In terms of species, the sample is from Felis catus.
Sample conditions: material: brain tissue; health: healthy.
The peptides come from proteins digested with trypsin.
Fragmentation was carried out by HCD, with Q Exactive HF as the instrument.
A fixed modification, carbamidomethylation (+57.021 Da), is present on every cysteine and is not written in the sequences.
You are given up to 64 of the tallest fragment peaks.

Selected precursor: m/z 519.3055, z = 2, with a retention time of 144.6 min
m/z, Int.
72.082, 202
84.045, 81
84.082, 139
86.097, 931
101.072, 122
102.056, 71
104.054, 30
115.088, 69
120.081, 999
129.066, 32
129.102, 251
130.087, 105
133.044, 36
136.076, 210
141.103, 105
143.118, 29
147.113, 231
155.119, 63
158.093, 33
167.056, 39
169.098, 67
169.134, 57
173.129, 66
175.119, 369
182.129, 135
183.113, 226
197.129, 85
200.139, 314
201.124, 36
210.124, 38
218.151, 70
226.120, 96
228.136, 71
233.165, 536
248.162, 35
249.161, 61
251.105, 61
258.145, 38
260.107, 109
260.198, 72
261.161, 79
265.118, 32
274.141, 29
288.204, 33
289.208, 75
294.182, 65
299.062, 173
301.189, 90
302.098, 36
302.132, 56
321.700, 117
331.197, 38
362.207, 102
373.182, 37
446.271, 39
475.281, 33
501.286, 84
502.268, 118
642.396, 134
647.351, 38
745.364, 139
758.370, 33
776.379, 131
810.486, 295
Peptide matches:
  QVPAPVISAR (prob. 85%)
  another sequence or form (prob. 15%)
Precursor mass error: -6.2 ppm
Matched intensity: 33%
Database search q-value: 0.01
Source protein: WDR72-like alpha-solenoid domain-containing protein (WDR7, A0ABI7YG61)
Protein positions: 946-955
Order not shown by the fragments: Q1-V2, P3-A4, P5-V6, I7-A9
Matched peaks: 72.082 V immonium; 84.045 Q-NH3 immonium; 86.097 L/I immonium; 101.072 a1; 158.093 y1-NH3; 175.119 y1; 200.139 a2; 210.124 b2-H2O; 228.136 b2; 321.700 y6^2+; 446.271 y4; 642.396 y6; 810.486 y8